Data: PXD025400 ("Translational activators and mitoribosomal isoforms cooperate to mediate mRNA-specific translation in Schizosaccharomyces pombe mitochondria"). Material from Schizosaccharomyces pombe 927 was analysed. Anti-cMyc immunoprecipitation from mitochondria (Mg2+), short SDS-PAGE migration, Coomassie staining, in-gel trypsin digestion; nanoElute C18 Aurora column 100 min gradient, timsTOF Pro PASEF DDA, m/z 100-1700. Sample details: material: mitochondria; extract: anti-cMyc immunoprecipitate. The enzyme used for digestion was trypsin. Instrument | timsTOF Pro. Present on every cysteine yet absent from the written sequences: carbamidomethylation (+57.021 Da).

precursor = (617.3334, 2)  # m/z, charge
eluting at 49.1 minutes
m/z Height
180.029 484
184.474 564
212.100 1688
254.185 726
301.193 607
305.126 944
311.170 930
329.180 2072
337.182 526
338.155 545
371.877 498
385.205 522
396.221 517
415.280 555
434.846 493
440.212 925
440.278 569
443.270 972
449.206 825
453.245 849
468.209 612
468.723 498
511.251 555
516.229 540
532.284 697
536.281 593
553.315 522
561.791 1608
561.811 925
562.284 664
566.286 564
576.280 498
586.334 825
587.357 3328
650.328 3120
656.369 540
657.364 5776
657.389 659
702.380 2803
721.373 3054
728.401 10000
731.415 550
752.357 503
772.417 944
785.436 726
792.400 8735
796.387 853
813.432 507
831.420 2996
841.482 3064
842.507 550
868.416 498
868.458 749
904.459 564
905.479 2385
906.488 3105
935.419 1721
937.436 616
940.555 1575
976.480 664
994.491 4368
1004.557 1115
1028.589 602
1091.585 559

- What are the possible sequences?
  AASVIAANTIM(ox)R, 99%

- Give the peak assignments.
  212.100: b3-H2O
305.126: y2-NH3
311.170: b4-H2O
329.180: b4
453.245: y8²⁺
536.281: y4
650.328: y5
657.364: y6-CH4SO
721.373: y6
728.401: y7-CH4SO
792.400: y7
841.482: y8-CH4SO
905.479: y8
940.555: y9-CH4SO
1004.557: y9
1091.585: y10

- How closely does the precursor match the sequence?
  Calculated m/z 617.3346 implies an error of -2.0 ppm.

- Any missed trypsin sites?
  None.

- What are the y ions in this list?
  y4, y5, y6, y7, y8, y9 and y10.